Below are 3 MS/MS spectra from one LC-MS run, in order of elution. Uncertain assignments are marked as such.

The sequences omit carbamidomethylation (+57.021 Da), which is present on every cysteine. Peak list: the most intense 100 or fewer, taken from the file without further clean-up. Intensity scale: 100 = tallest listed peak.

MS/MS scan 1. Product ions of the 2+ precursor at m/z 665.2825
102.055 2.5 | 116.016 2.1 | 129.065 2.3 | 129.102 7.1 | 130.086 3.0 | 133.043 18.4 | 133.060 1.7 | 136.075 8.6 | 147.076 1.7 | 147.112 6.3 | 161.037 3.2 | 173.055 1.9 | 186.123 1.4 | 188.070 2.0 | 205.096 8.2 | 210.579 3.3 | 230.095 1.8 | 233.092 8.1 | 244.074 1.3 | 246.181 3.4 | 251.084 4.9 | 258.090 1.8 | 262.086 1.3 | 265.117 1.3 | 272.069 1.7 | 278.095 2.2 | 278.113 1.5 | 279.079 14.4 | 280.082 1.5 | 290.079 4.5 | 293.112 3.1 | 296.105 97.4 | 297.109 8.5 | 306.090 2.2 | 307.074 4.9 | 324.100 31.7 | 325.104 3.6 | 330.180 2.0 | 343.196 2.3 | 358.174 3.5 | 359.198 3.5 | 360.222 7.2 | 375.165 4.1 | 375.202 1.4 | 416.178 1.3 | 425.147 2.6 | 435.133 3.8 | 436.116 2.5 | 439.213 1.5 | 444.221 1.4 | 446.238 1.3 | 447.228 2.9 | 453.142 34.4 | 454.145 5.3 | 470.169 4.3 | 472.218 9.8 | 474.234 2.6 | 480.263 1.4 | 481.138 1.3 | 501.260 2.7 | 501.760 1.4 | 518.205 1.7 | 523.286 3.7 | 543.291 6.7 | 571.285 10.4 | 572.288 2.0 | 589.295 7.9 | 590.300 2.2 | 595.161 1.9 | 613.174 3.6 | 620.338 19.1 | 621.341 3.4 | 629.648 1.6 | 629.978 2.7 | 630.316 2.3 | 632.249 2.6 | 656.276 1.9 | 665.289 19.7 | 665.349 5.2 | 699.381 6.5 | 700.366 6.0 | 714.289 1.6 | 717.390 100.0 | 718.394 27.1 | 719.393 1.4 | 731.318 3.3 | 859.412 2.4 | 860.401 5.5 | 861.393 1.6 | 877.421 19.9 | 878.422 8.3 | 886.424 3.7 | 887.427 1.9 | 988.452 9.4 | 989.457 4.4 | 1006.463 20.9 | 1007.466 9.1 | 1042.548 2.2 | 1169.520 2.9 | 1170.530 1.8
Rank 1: unassigned

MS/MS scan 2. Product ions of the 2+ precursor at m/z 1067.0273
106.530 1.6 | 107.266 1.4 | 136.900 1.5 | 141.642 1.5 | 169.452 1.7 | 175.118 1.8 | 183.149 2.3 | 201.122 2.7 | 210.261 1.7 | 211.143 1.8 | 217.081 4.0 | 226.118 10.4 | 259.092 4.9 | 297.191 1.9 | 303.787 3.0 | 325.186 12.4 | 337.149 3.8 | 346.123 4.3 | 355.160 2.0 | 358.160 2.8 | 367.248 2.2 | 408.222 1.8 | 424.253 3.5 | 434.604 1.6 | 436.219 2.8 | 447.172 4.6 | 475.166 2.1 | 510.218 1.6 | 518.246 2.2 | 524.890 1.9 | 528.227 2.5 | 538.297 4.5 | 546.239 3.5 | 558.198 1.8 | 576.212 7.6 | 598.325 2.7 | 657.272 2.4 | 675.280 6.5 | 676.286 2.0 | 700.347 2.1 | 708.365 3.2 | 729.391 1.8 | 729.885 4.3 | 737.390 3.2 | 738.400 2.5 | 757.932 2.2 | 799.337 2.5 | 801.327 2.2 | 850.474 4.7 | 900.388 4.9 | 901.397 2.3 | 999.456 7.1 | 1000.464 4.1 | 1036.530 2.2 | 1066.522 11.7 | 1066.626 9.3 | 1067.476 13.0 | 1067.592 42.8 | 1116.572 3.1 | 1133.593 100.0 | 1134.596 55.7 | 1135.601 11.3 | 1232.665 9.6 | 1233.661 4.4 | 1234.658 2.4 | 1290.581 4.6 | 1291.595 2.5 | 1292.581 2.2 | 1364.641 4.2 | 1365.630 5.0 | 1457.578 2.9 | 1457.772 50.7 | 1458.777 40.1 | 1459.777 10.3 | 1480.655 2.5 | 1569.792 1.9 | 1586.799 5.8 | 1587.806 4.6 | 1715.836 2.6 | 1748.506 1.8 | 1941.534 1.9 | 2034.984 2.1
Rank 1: no reliable match

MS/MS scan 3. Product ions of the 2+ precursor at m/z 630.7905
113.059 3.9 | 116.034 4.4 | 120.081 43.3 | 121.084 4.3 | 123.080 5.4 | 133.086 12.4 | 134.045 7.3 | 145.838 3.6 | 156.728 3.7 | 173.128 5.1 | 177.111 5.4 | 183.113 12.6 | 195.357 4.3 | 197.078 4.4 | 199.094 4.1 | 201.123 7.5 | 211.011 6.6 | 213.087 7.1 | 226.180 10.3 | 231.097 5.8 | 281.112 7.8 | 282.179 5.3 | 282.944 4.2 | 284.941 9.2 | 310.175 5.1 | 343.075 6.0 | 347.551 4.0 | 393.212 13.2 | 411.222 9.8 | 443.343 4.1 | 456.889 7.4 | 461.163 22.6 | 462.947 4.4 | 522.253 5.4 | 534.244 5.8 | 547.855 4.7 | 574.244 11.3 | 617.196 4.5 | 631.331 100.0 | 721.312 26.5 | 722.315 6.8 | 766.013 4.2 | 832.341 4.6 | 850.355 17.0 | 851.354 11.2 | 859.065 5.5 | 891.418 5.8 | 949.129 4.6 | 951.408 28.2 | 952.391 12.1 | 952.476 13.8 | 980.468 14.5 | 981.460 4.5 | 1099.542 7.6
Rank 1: not identified

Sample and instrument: Sample organism: Actinia fragacea. Digest: trypsin. These spectra were measured on Q Exactive HF.